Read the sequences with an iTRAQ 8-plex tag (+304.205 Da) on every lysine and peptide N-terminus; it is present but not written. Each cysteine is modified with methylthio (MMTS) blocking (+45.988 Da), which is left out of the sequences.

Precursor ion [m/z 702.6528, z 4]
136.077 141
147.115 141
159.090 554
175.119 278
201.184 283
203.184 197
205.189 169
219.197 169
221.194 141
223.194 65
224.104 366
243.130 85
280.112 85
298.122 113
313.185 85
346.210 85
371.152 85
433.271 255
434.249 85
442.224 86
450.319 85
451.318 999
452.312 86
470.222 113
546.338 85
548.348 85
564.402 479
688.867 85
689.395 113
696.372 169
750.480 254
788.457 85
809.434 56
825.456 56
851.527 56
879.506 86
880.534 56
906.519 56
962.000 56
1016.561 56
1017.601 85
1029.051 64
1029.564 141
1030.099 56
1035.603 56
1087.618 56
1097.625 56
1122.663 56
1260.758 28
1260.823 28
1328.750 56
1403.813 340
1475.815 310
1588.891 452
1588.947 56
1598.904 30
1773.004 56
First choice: QLSSSGRPTASVIPSGVEWIK [90%]
Mods: only the fixed ones | Formula: C111[13C]14H207N33[15N]2O37 | Calculated mass: 2806.5803 Da | Intensity explained: 46% | Bond coverage: 9 of 20 | Taxon: Homo sapiens | Neutral mass: 2806.582 Da
Annotation: 451.318 (y1), 564.402 (y2), 750.480 (y3), 1035.603 (y6), 1122.663 (y7), 433.271 (b1), 688.867 (b11++), 1475.815 (b12), 1588.891 (b13), 1773.004 (b15), 1029.564 (b18++), 1017.601 (y6-H2O), 470.222 (int(PSGVE)), 159.090 (immonium W)

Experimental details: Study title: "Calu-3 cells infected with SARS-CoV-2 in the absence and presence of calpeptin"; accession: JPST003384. Taxon: Homo sapiens. Recorded for this sample: strain: Calu-3; material: cells. Proteins were cut into peptides with trypsin. The spectra were recorded on TripleTOF 5600.